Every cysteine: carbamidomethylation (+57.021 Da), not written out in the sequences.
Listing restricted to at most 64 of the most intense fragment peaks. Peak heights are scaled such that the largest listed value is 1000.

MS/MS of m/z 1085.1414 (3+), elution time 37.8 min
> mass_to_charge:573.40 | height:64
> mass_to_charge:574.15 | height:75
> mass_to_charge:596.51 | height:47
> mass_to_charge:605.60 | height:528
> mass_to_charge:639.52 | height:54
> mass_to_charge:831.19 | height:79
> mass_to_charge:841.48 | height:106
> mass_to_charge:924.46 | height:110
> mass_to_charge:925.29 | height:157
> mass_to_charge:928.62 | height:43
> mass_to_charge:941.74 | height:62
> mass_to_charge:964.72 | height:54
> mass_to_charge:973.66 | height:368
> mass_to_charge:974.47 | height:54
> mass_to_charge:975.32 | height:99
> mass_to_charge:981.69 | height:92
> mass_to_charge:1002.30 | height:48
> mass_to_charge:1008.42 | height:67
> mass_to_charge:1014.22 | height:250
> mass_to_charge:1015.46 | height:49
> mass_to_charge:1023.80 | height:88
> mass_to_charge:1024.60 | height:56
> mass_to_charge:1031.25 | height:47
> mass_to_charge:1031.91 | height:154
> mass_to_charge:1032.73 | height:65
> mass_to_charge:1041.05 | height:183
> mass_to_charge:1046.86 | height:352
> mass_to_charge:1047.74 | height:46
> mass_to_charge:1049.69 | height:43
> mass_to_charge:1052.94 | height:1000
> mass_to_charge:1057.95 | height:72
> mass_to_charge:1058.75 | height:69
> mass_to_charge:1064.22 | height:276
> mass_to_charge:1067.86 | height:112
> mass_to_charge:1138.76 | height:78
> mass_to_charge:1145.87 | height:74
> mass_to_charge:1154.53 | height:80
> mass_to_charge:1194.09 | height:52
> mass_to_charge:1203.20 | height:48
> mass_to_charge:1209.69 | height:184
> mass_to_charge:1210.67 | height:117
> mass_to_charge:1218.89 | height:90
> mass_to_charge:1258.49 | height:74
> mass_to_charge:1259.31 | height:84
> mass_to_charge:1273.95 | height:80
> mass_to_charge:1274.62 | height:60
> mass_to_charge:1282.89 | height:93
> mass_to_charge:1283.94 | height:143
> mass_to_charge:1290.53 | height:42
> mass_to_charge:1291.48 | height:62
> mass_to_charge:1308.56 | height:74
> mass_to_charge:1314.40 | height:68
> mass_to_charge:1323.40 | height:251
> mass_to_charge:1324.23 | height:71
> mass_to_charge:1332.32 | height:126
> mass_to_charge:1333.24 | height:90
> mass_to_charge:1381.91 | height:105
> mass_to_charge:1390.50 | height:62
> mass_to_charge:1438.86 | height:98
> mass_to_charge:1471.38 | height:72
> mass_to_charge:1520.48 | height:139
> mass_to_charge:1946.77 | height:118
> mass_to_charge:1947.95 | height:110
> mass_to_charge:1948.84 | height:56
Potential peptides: {"TLYNVEEEDNTPSTHFS[Phospho]PPSSPSM[Oxidation]VVHR": "very likely, 85%", "TLYNVEEEDNTPS[Phospho]THFSPPSSPSM[Oxidation]VVHR": "long shot, 10%"}
Positional isomers that this scan does not fully resolve.
PTMs: phosphorylation on S17 and oxidation on M24
Monoisotopic mass: 3252.4071 Da
Error: -1.4 ppm
Share of listed intensity explained: 54%
Bonds covered: 12 of 27
Source protein: Metabotropic glutamate receptor 1 (Grm1, P97772)
Position in protein: 953-980
Organism: Mus musculus
Measured neutral mass: 3252.402 Da
Order not fixed by the main ion series: T1-L2, D9-N10, S13-S17, P18-S20, P22-R28
Peak assignments, assuming the first: 841.48 -> y7, 928.62 -> y8 +S, 1209.69 -> y11 +PPS, 605.60 -> y11^2, 925.29 -> y16^2, 973.66 -> y17^2 +P, 1023.80 -> y18^2 +T, 1138.76 -> y20^2 +DN, 1203.20 -> y21^2 +E, 1332.32 -> y23^2 +EE, 1381.91 -> y24^2 +V, 1438.86 -> y25^2 +N, 1520.48 -> y26^2 +Y, 1308.56 -> b11, 924.46 -> y17-98^2, 975.32 -> y18-98^2, 1031.91 -> y19-98^2, 1194.09 -> y21-18^2, 1218.89 -> y22-98^2, 1258.49 -> y22-18^2, 573.40 -> b5-18, 1291.48 -> b11-17, 1946.77 -> b17-98, 1052.94 -> precursor-98^3, 1210.67 -> y11+i, 1947.95 -> b17-98+i

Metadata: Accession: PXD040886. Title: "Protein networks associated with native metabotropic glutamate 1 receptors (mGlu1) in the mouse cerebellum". Species: Mus musculus. Conditions of this sample: material: cerebellum; treatment: immunoprecipitation with anti-mGlu1α antibody. The digesting enzyme was trypsin. How were the spectra acquired? On LTQ Orbitrap, using CID. Low-resolution MS/MS; allow 0.5 m/z on fragment masses.